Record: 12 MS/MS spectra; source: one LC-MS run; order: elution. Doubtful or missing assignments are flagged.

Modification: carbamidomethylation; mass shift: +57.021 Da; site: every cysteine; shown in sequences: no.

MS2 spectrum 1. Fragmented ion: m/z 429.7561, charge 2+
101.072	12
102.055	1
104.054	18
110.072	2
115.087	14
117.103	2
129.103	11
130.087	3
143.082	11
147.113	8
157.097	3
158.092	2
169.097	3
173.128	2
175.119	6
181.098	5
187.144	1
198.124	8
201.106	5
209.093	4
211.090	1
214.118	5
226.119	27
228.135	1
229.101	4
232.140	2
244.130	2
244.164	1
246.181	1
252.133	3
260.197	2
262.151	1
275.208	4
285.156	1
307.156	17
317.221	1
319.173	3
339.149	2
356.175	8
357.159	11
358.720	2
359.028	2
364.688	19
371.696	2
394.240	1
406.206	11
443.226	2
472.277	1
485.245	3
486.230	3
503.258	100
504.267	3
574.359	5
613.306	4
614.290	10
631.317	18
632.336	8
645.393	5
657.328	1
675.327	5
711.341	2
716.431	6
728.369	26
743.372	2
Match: AAAAALDKK (prob. 90%)
Error: +0.7 ppm
Explained peaks:
- 115.09: a2
- 129.10: y1-H2O
- 130.09: y1-NH3
- 143.08: b2
- 147.11: y1
- 214.12: b3
- 275.21: y2
- 285.16: b4
- 358.72: y7(2+)
- 394.24: y8(2+)
- 574.36: y5
- 645.39: y6
- 716.43: y7

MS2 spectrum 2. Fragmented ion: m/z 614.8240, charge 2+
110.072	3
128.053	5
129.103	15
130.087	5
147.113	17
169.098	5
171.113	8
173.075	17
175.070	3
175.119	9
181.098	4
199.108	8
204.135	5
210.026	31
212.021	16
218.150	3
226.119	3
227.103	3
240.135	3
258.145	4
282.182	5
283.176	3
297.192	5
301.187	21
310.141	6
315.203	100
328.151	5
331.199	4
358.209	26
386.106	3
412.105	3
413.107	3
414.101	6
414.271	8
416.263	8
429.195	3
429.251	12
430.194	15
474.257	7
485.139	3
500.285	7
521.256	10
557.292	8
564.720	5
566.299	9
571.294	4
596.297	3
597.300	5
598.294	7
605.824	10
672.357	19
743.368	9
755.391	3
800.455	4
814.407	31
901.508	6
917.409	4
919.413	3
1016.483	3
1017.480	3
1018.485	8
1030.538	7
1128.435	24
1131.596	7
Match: PTETKPTPTEK (prob. 99%)
Error: -1.0 ppm
Source protein: Titin (TTN, Q8WZ42)
Protein positions: 33625-33635
Explained peaks:
- 129.10: y1-H2O
- 130.09: y1-NH3
- 147.11: y1
- 171.11: a2
- 181.10: b2-H2O
- 199.11: b2
- 258.15: y2-H2O
- 310.14: b3-H2O
- 328.15: b3
- 429.20: b4
- 474.26: y4
- 557.29: b5
- 566.30: y10(2+)
- 605.82: parent-H2O(2+)
- 672.36: y6
- 755.39: b7
- 800.46: y7
- 901.51: y8
- 1030.54: y9
- 1131.60: y10

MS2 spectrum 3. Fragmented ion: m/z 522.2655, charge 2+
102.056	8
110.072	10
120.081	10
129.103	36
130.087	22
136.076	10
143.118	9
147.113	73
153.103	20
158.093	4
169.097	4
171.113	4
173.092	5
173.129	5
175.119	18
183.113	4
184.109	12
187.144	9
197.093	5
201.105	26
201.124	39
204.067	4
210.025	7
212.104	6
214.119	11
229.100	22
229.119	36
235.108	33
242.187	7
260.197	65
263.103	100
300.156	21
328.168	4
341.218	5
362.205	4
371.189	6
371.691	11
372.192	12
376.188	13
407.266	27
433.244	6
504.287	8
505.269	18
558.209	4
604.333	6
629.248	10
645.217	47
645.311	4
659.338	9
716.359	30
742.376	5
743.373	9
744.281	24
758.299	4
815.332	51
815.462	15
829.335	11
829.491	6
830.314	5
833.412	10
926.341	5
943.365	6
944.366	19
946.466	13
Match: PMVGPEAGGTK (prob. 99%)
Error: +4.5 ppm
Source protein: STE20-like serine/threonine-protein kinase (SLK, Q9H2G2)
Protein positions: 588-598
Explained peaks:
- 102.06: Imm-E
- 129.10: y1-H2O
- 130.09: y1-NH3
- 147.11: y1
- 201.11: a2
- 229.10: b2
- 328.17: b3
- 362.21: y4
- 433.24: y5
- 659.34: y7
- 716.36: y8
- 946.47: y10

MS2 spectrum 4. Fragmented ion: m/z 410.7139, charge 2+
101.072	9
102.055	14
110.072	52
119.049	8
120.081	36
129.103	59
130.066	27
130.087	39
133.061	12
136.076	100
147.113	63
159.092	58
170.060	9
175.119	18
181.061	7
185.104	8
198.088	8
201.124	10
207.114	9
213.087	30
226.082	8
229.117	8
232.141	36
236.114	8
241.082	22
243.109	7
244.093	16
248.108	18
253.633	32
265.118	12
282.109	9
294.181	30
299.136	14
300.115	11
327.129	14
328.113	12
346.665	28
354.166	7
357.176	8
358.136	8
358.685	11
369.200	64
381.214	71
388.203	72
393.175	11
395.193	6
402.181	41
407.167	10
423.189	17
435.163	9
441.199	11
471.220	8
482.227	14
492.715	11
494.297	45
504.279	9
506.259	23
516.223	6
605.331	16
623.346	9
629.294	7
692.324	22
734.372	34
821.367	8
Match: NT(-h2o)EISFK (prob. 85%)
Error: +0.7 ppm
Explained peaks:
- 102.06: Imm-E
- 120.08: Imm-F
- 129.10: y1-H2O
- 130.09: y1-NH3
- 147.11: y1
- 181.06: b2-NH3
- 198.09: b2
- 294.18: y2
- 299.14: a3
- 327.13: b3
- 381.21: y3
- 423.19: b4-NH3
- 494.30: y4
- 605.33: y5-H2O
- 623.35: y5

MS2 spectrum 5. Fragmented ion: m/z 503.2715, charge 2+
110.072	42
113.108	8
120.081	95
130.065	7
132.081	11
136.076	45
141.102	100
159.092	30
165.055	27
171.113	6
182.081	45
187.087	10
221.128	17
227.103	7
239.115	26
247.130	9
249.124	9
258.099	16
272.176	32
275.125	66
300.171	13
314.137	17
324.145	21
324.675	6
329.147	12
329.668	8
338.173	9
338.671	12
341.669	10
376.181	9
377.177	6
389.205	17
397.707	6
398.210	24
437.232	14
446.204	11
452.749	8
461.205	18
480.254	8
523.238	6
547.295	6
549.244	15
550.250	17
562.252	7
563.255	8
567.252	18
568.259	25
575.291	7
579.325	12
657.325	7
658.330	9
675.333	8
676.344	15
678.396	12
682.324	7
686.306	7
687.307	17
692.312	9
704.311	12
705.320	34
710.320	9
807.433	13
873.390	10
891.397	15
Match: TPEVVAAYR (prob. 85%)
Error: -0.6 ppm
Source protein: Myosin-7 (MYH7, P12883)
Protein positions: 135-143
Explained peaks:
- 136.08: Imm-Y
- 171.11: a2
- 452.75: y8(2+)
- 480.25: y4
- 579.33: y5
- 678.40: y6
- 807.43: y7

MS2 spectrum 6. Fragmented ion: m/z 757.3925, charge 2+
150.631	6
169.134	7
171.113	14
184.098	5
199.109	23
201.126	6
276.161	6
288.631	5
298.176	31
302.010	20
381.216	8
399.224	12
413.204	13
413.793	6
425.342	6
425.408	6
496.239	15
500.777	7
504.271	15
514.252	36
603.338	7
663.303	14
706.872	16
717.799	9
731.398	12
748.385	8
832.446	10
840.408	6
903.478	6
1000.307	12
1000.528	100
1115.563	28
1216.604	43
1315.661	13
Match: TPVTDPATGAVK(succ)EK (prob. 90%)
Error: +2.2 ppm
Source protein: Very long-chain specific acyl-CoA dehydrogenase, mitochondrial (ACADVL, P49748)
Protein positions: 265-278
Explained peaks:
- 171.11: a2
- 199.11: b2
- 201.13: int. VT
- 298.18: b3
- 381.22: b4-H2O
- 399.22: b4
- 413.20: int. PVTD
- 496.24: b5-H2O
- 500.78: y9(2+)
- 504.27: y3
- 514.25: b5
- 603.34: y4
- 706.87: y13(2+)
- 731.40: y6
- 748.39: parent-H2O(2+)
- 832.45: y7
- 840.41: b9
- 903.48: y8
- 1000.53: y9
- 1115.56: y10
- 1216.60: y11
- 1315.66: y12

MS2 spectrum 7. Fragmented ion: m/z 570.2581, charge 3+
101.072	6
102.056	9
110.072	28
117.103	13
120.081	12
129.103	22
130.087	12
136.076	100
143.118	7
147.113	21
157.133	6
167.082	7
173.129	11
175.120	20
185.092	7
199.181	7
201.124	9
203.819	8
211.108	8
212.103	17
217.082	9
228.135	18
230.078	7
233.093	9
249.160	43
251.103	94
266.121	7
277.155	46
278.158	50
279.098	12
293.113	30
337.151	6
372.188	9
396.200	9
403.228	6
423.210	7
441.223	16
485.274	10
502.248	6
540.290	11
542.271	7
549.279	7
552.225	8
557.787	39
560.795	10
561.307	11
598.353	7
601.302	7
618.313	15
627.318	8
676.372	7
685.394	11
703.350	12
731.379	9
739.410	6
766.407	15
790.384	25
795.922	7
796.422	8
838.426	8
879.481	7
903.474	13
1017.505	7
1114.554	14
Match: DYDGGSPNLSYHVER (prob. 99%)
Error: +2.1 ppm
Source protein: Titin (TTN, Q8WZ42)
Protein positions: 19052-19066
Explained peaks:
- 102.06: Imm-E
- 110.07: Imm-H
- 136.08: Imm-Y
- 175.12: y1
- 230.08: int. DGG
- 251.10: a2
- 279.10: b2
- 403.23: y3
- 540.29: y4
- 549.28: y9-NH3(2+)
- 557.79: y9(2+)
- 601.30: y10(2+)
- 703.35: y5
- 790.38: y6
- 903.47: y7
- 1017.51: y8
- 1114.55: y9

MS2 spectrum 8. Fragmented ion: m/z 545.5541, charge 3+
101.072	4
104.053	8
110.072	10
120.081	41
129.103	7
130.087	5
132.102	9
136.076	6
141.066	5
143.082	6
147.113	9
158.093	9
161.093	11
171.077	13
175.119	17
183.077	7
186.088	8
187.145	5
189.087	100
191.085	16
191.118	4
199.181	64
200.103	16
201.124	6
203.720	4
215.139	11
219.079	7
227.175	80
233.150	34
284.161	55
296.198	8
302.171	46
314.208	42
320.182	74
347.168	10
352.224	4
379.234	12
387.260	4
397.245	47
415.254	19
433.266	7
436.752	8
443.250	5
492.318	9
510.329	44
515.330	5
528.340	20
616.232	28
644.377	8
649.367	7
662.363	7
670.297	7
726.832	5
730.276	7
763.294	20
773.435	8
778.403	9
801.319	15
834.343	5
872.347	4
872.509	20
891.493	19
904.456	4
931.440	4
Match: SGEHDFGAAFDGD(-h2o)GDR (prob. 20%); or SGEHDFGAAFD(-h2o)GDGDR (prob. 20%)
Positional isomers that this scan does not fully resolve.
Explained peaks for the leading candidate:
- 110.07: Imm-H
- 120.08: Imm-F
- 158.09: y1-NH3
- 175.12: y1
- 347.17: y3
- 616.23: y6
- 730.28: b7
- 763.29: y7
- 801.32: b8
- 834.34: y8
- 872.35: b9

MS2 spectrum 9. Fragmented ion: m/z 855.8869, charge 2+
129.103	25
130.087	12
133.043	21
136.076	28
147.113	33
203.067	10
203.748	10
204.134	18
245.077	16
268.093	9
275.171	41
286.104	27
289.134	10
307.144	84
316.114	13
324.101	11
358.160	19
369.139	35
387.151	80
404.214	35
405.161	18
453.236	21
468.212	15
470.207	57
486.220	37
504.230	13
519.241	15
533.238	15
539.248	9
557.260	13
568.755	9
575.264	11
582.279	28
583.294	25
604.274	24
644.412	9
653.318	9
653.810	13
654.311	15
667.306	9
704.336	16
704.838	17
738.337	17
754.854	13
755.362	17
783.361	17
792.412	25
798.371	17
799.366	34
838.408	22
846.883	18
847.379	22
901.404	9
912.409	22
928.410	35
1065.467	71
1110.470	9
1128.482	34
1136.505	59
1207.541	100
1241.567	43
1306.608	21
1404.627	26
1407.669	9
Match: DSTTVAAHESEIYCK (prob. 99%)
Error: +1.5 ppm
Source protein: Cysteine and glycine-rich protein 3 (CSRP3, P50461)
Protein positions: 45-59
Explained peaks:
- 129.10: y1-H2O
- 130.09: y1-NH3
- 133.04: Imm-C(cam)
- 136.08: Imm-Y
- 147.11: y1
- 203.07: b2
- 286.10: b3-H2O
- 289.13: y2-H2O
- 307.14: y2
- 324.10: int. YC
- 387.15: b4-H2O
- 405.16: b4
- 470.21: y3
- 486.22: b5-H2O
- 504.23: b5
- 533.24: y8(2+)
- 557.26: b6-H2O
- 568.76: y9(2+)
- 575.26: b6
- 583.29: y4
- 604.27: y10(2+)
- 653.81: y11(2+)
- 654.31: y11(2+) 13C
- 704.34: y12(2+)
- 704.84: y12(2+) 13C
- 754.85: y13(2+)
- 755.36: y13(2+) 13C
- 783.36: b8
- 798.37: y14(2+)
- 799.37: y6
- 846.88: parent-H2O(2+)
- 847.38: parent-NH3(2+)
- 912.41: b9
- 928.41: y7
- 1065.47: y8
- 1110.47: b11-H2O
- 1128.48: b11
- 1136.51: y9
- 1207.54: y10
- 1241.57: b12
- 1306.61: y11
- 1404.63: b13
- 1407.67: y12

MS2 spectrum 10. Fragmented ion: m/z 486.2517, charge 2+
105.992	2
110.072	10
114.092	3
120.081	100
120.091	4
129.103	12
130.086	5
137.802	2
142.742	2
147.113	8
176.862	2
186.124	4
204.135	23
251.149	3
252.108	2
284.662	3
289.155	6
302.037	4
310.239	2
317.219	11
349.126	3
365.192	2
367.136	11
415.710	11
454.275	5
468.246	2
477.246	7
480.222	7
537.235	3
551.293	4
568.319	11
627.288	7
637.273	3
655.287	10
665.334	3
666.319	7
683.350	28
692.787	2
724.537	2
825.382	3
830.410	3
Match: (fo)-LFDNHLGK (prob. 85%)
Error: +1.7 ppm
Source protein: Myosin-7 (MYH7, P12883)
Protein positions: 552-559
Explained peaks:
- 110.07: Imm-H
- 114.09: a1
- 120.08: Imm-F
- 129.10: y1-H2O
- 130.09: y1-NH3
- 147.11: y1
- 186.12: y2-H2O
- 204.14: y2
- 251.15: int. HL
- 252.11: int. NH
- 284.66: y5(2+)
- 289.16: b2
- 317.22: y3
- 365.19: int. NHL
- 367.14: int. DNH
- 415.71: y7(2+)
- 454.28: y4
- 477.25: parent-H2O(2+)
- 480.22: int. DNHL
- 551.29: y5-NH3
- 568.32: y5
- 627.29: a5
- 637.27: b5-H2O
- 655.29: b5
- 665.33: y6-H2O
- 666.32: y6-NH3
- 683.35: y6
- 825.38: b7
- 830.41: y7

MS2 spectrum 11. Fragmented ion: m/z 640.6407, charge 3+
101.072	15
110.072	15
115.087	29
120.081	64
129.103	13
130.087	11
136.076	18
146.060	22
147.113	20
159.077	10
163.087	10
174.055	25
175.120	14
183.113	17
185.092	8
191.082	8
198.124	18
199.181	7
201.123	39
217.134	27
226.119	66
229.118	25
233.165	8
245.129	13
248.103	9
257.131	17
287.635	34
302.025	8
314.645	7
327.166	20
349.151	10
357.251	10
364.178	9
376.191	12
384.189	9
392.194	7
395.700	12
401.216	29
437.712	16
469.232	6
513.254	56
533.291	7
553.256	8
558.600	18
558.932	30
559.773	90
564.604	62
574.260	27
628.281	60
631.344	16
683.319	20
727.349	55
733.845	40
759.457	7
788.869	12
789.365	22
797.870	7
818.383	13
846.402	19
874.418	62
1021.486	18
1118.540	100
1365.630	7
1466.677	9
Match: IDPQTGW(kyn)PFFVDHNSR (prob. 90%)
Error: +2.1 ppm
Source protein: BAG family molecular chaperone regulator 3 (BAG3, O95817)
Protein positions: 30-45
Explained peaks:
- 101.07: Imm-Q
- 110.07: Imm-H
- 120.08: Imm-F
- 159.08: int. TG
- 175.12: y1
- 198.12: int. PQ-CO
- 201.12: a2
- 217.13: int. PF-CO
- 226.12: int. PQ
- 229.12: b2
- 245.13: int. PF
- 248.10: int. GW(kyn)
- 257.13: y4(2+)
- 314.65: y5(2+)
- 327.17: int. PQT
- 349.15: int. TGW(kyn)
- 364.18: y6(2+)
- 376.19: y3
- 384.19: int. PQTG
- 392.19: int. PFF
- 437.71: y7(2+)
- 513.25: y4
- 559.77: y9(2+)
- 564.60: y14(3+)
- 574.26: int. PQTGW(kyn)
- 628.28: y5
- 683.32: y11(2+)
- 727.35: y6
- 733.85: y12(2+)
- 788.87: y13-H2O(2+)
- 789.37: y13-NH3(2+)
- 797.87: y13(2+)
- 846.40: y14(2+)
- 874.42: y7
- 1021.49: y8
- 1118.54: y9
- 1365.63: y11
- 1466.68: y12

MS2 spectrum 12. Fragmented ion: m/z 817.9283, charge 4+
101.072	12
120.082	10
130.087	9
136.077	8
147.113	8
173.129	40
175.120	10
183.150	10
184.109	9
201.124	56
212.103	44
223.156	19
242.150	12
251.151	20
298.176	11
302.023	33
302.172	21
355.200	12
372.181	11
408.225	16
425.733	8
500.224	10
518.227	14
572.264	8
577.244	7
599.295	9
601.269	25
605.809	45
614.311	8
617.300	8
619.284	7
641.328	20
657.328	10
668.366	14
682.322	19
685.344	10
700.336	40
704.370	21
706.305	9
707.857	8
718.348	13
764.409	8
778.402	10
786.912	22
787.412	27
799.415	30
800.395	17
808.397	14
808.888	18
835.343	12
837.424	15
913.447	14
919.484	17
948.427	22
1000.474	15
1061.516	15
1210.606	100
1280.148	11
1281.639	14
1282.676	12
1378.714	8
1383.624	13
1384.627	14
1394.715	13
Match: SLTPNPVPETHTASLSIQIAPLSGQDLESHK as its M+1 isotope (prob. 85%)
Source protein: Isoform 10 of Sorbin and SH3 domain-containing protein 2 (SORBS2, O94875-10)
Protein positions: 100-130
Explained peaks:
- 101.07: Imm-Q
- 130.09: y1-NH3
- 147.11: y1
- 173.13: a2
- 201.12: b2
- 298.18: int. PLS
- 302.17: b3
- 355.20: int. PLSG
- 408.23: int. PNPV
- 605.81: y11(2+)
- 641.33: y12(2+)
- 707.86: b14-H2O(2+)
- 778.40: y22(3+)
- 808.40: b16-NH3(2+)
- 913.45: y8
- 1000.47: y9
- 1210.61: y11
- 1280.15: y24(2+)
- 1281.64: y12
- 1394.72: y13

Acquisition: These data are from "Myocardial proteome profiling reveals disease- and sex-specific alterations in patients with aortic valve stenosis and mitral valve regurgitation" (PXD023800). The analysed material came from Homo sapiens. Recorded for this sample: run type: pooled QC; method: Q Exactive HF-X, label-free data-dependent acquisition, unfractionated. Cleaved with trypsin. MS2 fragmentation method: HCD.